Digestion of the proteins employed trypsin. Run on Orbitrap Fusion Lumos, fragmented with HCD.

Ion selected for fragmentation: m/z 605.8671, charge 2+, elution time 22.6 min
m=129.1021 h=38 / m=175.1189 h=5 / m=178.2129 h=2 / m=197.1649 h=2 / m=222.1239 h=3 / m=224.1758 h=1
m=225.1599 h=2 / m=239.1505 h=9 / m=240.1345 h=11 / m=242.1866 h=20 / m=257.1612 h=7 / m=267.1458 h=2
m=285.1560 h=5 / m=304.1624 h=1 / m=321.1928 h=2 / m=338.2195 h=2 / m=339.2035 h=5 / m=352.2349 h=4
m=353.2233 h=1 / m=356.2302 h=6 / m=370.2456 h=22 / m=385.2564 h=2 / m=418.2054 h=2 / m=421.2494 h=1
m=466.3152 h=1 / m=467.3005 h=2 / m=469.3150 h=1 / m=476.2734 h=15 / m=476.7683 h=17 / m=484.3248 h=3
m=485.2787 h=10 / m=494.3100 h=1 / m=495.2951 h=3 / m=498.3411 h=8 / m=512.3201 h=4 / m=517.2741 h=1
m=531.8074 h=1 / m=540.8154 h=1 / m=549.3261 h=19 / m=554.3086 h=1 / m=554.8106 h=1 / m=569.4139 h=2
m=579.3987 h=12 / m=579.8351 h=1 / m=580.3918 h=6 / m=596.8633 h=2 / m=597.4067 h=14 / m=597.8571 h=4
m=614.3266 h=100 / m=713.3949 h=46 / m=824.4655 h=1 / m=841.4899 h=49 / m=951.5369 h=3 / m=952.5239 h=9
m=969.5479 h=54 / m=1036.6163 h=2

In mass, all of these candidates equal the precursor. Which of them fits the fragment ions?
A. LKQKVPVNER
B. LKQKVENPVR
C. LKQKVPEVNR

A (LKQKVPVNER). b and y ion matches: 16 for A, 13 for B and 14 for C.

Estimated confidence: near certain
Peak assignments: y1 +R = 175.1189, y2 +E = 304.1624, y3 +N = 418.2054, y4 +V = 517.2741, y5 +P = 614.3266, y6 +V = 713.3949, y7 +K = 841.4899, y7(2+) = 421.2494, y8 +Q = 969.5479, y8(2+) = 485.2787, y9(2+) +K = 549.3261, b2 +LK = 242.1866, b3 +Q = 370.2456, b4 +K = 498.3411, b5 +V = 597.4067, b9 = 1036.6163, y7-NH3 = 824.4655, y8-H2O = 951.5369, y8-NH3 = 952.5239, y8-H2O(2+) = 476.2734, y8-NH3(2+) = 476.7683, y9-NH3(2+) = 540.8154, b2-H2O = 224.1758, b2-NH3 = 225.1599, b3-H2O = 352.2349, b5-H2O = 579.3987, a5 = 569.4139, prec-H2O(2+) = 596.8633, int KQ = 257.1612, int QKV = 356.2302, int KQK = 385.2564, int KQKV = 484.3248